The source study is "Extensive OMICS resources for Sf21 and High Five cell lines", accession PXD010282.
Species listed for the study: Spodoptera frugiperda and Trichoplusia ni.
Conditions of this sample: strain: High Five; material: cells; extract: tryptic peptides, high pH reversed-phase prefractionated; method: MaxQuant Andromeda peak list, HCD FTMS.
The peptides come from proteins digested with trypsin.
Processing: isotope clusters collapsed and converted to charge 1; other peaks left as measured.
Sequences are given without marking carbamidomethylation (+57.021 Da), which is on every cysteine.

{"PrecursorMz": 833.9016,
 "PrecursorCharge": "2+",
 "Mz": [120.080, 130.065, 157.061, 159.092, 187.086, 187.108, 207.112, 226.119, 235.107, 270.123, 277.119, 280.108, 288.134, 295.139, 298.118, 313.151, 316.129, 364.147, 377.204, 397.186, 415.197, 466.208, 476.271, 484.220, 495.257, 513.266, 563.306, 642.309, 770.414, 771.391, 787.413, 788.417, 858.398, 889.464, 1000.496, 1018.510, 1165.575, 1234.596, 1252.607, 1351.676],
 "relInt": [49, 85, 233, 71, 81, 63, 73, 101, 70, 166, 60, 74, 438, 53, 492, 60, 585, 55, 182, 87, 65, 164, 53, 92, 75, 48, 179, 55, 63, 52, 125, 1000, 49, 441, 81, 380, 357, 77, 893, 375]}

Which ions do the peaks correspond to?
y3 = 377.204 | y4 = 476.271 | y5 = 563.306 | y7 = 788.417 | y8 = 889.464 | y9 = 1018.510 | y10 = 1165.575 | y11 = 1252.607 | y12 = 1351.676 | b2 = 316.129 | b3 = 415.197 | y7-H2O = 770.414 | y7-NH3 = 771.391 | y9-H2O = 1000.496 | y11-H2O = 1234.596 | b2-H2O = 298.118 | b3-H2O = 397.186 | b4-H2O = 484.220 | a2 = 288.134 | int. VS = 187.108 | int. SF-CO = 207.112 | int. PQ = 226.119 | int. SF = 235.107 | int. FE = 277.119 | int. PQS-H2O = 295.139 | int. PQS = 313.151 | int. PQSVT = 513.266 | int. PQSVTE = 642.309 | Imm-F = 120.080 | Imm-W = 159.092

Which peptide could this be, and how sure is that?
EWVSFETPQSVTEK
P(correct): 99%

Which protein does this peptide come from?
Chitinase-3-like protein 1 (LOC113497363, A0A7E5VWP0, Trichoplusia ni), residues 392 to 405; the same sequence is also encoded elsewhere (other genes: 1).

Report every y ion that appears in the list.
y3, y4, y5, y7, y8, y9, y10, y11 and y12.

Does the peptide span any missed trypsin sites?
Missed cleavages: none.